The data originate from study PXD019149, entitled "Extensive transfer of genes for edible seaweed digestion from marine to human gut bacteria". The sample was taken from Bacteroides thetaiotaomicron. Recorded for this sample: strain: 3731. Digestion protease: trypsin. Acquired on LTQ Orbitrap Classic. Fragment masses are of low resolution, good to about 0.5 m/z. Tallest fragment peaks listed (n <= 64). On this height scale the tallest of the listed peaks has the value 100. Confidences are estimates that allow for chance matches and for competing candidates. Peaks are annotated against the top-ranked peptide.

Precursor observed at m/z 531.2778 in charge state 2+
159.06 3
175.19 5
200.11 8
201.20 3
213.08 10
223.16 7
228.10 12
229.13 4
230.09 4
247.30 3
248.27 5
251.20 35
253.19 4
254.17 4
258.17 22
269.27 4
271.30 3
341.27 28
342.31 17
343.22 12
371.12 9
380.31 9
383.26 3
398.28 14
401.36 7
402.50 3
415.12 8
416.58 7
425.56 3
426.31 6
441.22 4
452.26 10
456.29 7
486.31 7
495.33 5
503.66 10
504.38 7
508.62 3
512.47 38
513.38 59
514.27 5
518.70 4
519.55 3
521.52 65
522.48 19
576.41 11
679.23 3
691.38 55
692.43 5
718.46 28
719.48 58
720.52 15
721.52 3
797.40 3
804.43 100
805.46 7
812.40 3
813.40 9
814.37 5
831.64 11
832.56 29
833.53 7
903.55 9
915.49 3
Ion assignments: b2 159.06 | y2 248.27 | b3 258.17 | b4 371.12 | y8^2 452.26 | b5 486.31 | y5 576.41 | y6 691.38 | y6 iso1 692.43 | b8-NH3 797.40 | y7 804.43 | y7 iso1 805.46 | y8 903.55 | b9 915.49
Suggested sequence: TGVIDDNVTK
ID confidence: almost certain
Next best: -
Monoisotopic mass: 1060.5401 Da
Explained intensity: 29%
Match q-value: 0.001
Measured neutral mass: 1060.541 Da
Residues the ladder does not order: T1-G2, D6-V8